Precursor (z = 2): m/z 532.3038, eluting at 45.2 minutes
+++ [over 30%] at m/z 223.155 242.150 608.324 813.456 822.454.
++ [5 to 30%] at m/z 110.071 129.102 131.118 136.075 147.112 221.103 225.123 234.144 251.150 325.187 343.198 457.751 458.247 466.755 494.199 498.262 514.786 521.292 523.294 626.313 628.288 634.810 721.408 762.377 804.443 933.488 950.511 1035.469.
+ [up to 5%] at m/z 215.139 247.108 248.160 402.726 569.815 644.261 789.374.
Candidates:
* IQTISTTATK [0.99]
Elemental formula: C45H82N12O17
Theoretical neutral mass: 1062.5921 Da
Intensity explained: 52%
Bond coverage: 7 of 9
Source protein: 6-phosphogluconolactonase (ABID13_001893, A0A3E2VEH9)
Position in protein: 232-241
Protein's organism: Enterocloster citroniae
Neutral mass: 1062.593 Da
Residues whose order the peaks leave open: T6-A8
Annotation:
129.102 → y1-H2O
147.112 → y1
215.139 → internal TI
225.123 → b2-NH3
242.150 → b2
248.160 → y2
325.187 → b3-H2O
343.198 → b3
402.726 → y8-H2O++
466.755 → y9-H2O++
521.292 → y5
523.294 → p-H2O++
608.324 → y6
721.408 → y7
804.443 → y8-H2O
822.454 → y8
933.488 → y9-NH3
950.511 → y9

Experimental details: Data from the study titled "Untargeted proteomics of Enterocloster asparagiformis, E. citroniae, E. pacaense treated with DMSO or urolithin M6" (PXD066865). Sample details: material: cell lysate; treatment: vehicle (DMSO); time: 4 h. The proteins had been digested by trypsin. Recorded on Orbitrap Fusion.